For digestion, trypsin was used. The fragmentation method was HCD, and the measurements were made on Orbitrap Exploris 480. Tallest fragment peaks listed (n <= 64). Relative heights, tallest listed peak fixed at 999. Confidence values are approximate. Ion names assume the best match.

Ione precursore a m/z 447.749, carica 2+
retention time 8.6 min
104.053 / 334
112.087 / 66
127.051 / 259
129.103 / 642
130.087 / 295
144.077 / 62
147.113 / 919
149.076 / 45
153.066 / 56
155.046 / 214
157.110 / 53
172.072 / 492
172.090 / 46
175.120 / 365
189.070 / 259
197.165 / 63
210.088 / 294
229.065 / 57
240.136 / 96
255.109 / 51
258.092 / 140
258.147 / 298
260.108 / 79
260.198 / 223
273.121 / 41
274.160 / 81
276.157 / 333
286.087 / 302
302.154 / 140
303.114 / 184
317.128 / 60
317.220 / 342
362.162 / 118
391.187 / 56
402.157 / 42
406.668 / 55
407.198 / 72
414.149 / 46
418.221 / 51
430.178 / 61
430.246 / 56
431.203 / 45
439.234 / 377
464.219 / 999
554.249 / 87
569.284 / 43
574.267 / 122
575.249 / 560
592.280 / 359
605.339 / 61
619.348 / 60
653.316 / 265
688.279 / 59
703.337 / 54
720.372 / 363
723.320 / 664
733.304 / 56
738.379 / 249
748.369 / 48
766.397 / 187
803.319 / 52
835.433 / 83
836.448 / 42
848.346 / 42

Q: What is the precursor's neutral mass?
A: Take the m/z, subtract 1.00728, multiply what remains by 2, and you get 893.483 Da.

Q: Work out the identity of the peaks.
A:
m/z 147.11: y1
m/z 276.16: y2
m/z 391.19: y3
m/z 554.25: y4
m/z 653.32: y5
m/z 766.40: y6
m/z 619.35: b5
m/z 129.10: y1-H2O
m/z 130.09: y1-NH3
m/z 258.15: y2-H2O
m/z 439.23: p-NH3++

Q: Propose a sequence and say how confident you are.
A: KIVYDEK
Reliability: highly likely, 90%
Another precursor seems to contribute: GNMQGMEK (2+), giving b2 172.07, b3 303.11, y3 407.20, y4 464.22, y5 592.28, y6 723.32